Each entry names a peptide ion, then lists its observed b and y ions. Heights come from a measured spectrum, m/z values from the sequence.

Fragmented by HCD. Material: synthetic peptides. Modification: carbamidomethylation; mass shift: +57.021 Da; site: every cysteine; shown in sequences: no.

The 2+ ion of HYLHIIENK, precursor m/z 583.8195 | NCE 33
[147.113,319][y1]  [261.156,806][y2]  [276.140,136][b4++]  [301.130,1000][b2]  [332.682,254][b5++]  [390.198,267][y3]  [414.214,573][b3]  [453.745,256][b7++]  [503.282,456][y4]  [515.290,100][y8++]
[551.273,636][b4]  [616.366,283][y5]  [664.357,610][b5]  [753.425,327][y6]  [777.441,312][b6]  [866.509,646][y7]  [906.483,244][b7]  [1029.573,379][y8]

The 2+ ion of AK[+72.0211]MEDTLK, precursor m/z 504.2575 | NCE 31
[147.113,238][y1]  [260.197,109][y2]  [272.160,451][b2]  [303.161,3][y5++]  [361.245,148][y3]  [368.681,1][y6++]  [403.201,42][b3]  [431.205,7][b7++]  [468.739,253][y7++]  [476.271,88][y4]
[532.244,8][b4]  [605.314,208][y5]  [647.271,6][b5]  [736.355,1000][y6]  [748.318,6][b6]  [861.402,2][b7]  [936.471,64][y7]

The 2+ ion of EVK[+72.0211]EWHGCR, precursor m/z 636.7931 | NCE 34
[175.119,1000][y1]  [229.118,407][b2]  [392.171,340][y3]  [429.234,710][b3]  [558.277,216][b4]  [744.356,74][b5]  [881.415,103][b6]  [938.437,52][b7]

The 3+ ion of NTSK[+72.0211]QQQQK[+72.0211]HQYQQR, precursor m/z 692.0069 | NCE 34
[175.119,268][y1]  [216.098,524][b2]  [303.130,52][b3]  [303.178,177][y2]  [430.212,210][y6++]  [431.236,287][y3]  [503.246,30][b4]  [530.270,164][y7++]  [594.299,712][y4]  [631.305,32][b5]
[658.329,100][y9++]  [722.358,894][y5]  [786.387,293][y11++]  [859.417,1000][y6]  [886.445,359][y12++]  [929.961,461][y13++]  [980.485,25][y14++]  [1059.533,403][y7]  [1187.592,333][y8]  [1315.650,209][y9]
[1443.709,110][y10]  [1571.767,62][y11]

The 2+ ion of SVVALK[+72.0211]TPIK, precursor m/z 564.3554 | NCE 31
[147.113,731][y1]  [187.108,993][b2]  [260.197,85][y2]  [286.176,272][b3]  [329.710,3][y5++]  [357.250,1000][y3]  [386.252,167][y6++]  [421.771,9][y7++]  [458.297,226][y4]  [470.297,31][b5]
[471.305,16][y8++]  [658.413,390][y5]  [670.413,5][b6]  [771.497,427][y6]  [842.535,592][y7]  [868.514,6][b8]  [941.603,431][y8]  [981.598,9][b9]

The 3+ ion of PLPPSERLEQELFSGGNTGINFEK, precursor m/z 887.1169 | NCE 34
[147.113,908][y1]  [211.144,854][b2]  [423.224,433][y3]  [537.267,607][y4]  [707.372,355][y6]  [808.420,567][y7]  [1036.506,616][y10]  [1123.538,1000][y11]  [1270.606,378][y12]

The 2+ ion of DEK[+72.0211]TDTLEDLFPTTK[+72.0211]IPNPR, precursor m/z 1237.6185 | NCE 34
[272.172,160][y2]  [445.193,209][b3]  [483.267,434][y4]  [546.241,146][b4]  [1095.616,1000][y9]  [1242.684,444][y10]  [1355.768,96][y11]

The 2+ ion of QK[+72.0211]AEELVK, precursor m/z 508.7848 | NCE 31
[147.113,725][y1]  [246.181,311][y2]  [329.182,77][b2]  [359.265,134][y3]  [400.219,52][b3]  [444.755,43][y7++]  [488.308,118][y4]  [529.262,9][b4]  [617.350,194][y5]  [658.304,42][b5]
[688.388,1000][y6]  [771.388,60][b6]  [870.457,3][b7]  [888.504,89][y7]

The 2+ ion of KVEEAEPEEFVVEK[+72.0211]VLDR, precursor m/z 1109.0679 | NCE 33
[175.119,173][y1]  [357.213,63][b3]  [403.230,53][y3]  [486.256,39][b4]  [557.293,71][b5]  [686.336,199][b6]  [702.414,38][y5]  [831.457,121][y6]  [912.431,29][b8]  [930.525,251][y7]
[1029.594,60][y8]  [1176.662,112][y9]  [1305.705,71][y10]  [1434.747,42][y11]  [1531.800,1000][y12]  [1660.843,166][y13]  [1731.880,101][y14]  [1860.923,41][y15]

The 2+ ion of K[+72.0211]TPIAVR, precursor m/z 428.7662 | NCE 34
[175.119,225][y1]  [278.184,130][y5++]  [302.171,63][b2]  [328.708,3][y6++]  [341.710,15][b6++]  [345.224,150][y3]  [458.309,123][y4]  [555.361,1000][y5]  [656.409,87][y6]

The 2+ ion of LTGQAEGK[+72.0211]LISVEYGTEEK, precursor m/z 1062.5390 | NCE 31
[147.113,400][y1]  [215.139,438][b2]  [276.155,138][y2]  [400.219,168][b4]  [405.198,86][y3]  [471.256,279][b5]  [506.246,269][y4]  [521.240,89][y9++]  [600.299,122][b6]  [657.320,97][b7]
[699.877,55][b13++]  [726.330,146][y6]  [809.920,27][b15++]  [855.373,509][y7]  [857.436,92][b8]  [860.444,160][b16++]  [924.965,31][b17++]  [954.441,279][y8]  [989.486,443][b18++]  [1005.997,180][y18++]
[1041.474,1000][y9]  [1154.558,258][y10]  [1170.636,28][b11]  [1267.642,234][y11]  [1524.779,27][y13]  [1561.811,17][b14]  [1653.822,74][y14]  [1724.859,159][y15]

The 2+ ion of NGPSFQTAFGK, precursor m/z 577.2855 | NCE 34
[147.113,567][y1]  [172.072,165][b2]  [204.134,573][y2]  [269.124,168][b3]  [326.177,139][y6++]  [351.203,657][y3]  [399.711,47][y7++]  [422.240,349][y4]  [491.753,672][y9++]  [523.287,512][y5]
[651.346,543][y6]  [798.414,765][y7]  [885.446,1000][y8]  [982.499,364][y9]  [1039.521,47][y10]

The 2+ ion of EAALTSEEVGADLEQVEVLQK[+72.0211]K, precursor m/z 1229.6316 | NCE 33
[147.113,57][y1]  [201.087,316][b2]  [272.124,770][b3]  [347.229,762][y2]  [385.208,228][b4]  [475.287,284][y3]  [486.256,145][b5]  [573.288,69][b6]  [588.372,875][y4]  [687.440,444][y5]
[702.330,82][b7]  [816.483,556][y6]  [831.373,239][b8]  [915.551,326][y7]  [987.463,56][b10]  [1043.609,220][y8]  [1172.652,223][y9]  [1285.736,203][y10]  [1400.763,282][y11]  [1471.800,238][y12]
[1528.822,1000][y13]  [1627.890,299][y14]  [1756.933,122][y15]  [1973.007,106][y17]